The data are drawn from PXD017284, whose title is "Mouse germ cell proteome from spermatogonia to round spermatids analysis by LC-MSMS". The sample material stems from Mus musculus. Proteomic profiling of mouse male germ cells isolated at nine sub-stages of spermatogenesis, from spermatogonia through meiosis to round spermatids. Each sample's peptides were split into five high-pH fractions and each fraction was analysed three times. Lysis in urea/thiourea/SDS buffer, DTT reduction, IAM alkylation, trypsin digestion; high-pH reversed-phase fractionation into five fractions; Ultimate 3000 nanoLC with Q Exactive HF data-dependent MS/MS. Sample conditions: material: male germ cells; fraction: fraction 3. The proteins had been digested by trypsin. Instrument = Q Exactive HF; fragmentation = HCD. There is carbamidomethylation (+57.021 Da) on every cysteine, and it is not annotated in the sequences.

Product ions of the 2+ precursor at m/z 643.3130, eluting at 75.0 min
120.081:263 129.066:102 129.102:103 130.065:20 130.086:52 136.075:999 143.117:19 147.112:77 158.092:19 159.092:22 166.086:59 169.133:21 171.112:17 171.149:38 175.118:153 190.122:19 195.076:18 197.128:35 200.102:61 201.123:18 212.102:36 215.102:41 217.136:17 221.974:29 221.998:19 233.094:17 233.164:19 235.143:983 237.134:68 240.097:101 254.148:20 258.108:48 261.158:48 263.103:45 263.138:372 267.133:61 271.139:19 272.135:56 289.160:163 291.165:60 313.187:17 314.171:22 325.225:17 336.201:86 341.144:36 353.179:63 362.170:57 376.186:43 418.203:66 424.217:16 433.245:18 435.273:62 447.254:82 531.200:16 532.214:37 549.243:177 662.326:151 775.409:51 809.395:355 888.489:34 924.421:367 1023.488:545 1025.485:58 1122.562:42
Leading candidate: YVVDFLMENR (firm, 99%)
Explained intensity: 74%
Bonds covered: 9 of 9
Protein match: Translation initiation factor eIF2B subunit gamma (Eif2b3, B1AUN2)
Residues whose order the peaks leave open: none
Peak labels:
120.081 263 Imm-F
129.066 102 ?
129.102 103 ?
130.065 20 ?
130.086 52 ?
136.075 999 Imm-Y
143.117 19 ?
147.112 77 ?
158.092 19 y_1-NH3
159.092 22 ?
166.086 59 ?
169.133 21 ?
171.112 17 ?
171.149 38 ?
175.118 153 y_1
190.122 19 ?
195.076 18 ?
197.128 35 ?
200.102 61 ?
201.123 18 ?
212.102 36 ?
215.102 41 int(VD)
217.136 17 ?
221.974 29 ?
221.998 19 ?
233.094 17 ?
233.164 19 int(FL-CO)
235.143 983 a_2
237.134 68 ?
240.097 101 ?
254.148 20 ?
258.108 48 ?
261.158 48 int(FL)
263.103 45 int(DF)
263.138 372 b_2
267.133 61 ?
271.139 19 ?
272.135 56 y_2-NH3
289.160 163 y_2
291.165 60 ?
313.187 17 ?
314.171 22 int(VVD)
325.225 17 ?
336.201 86 ?
341.144 36 ?
353.179 63 ?
362.170 57 int(VDF)
376.186 43 int(DFL)
418.203 66 y_3
424.217 16 ?
433.245 18 ?
435.273 62 ?
447.254 82 ?
531.200 16 ?
532.214 37 y_4-NH3
549.243 177 y_4
662.326 151 y_5
775.409 51 ?
809.395 355 y_6
888.489 34 ?
924.421 367 y_7
1023.488 545 y_8
1025.485 58 ?
1122.562 42 y_9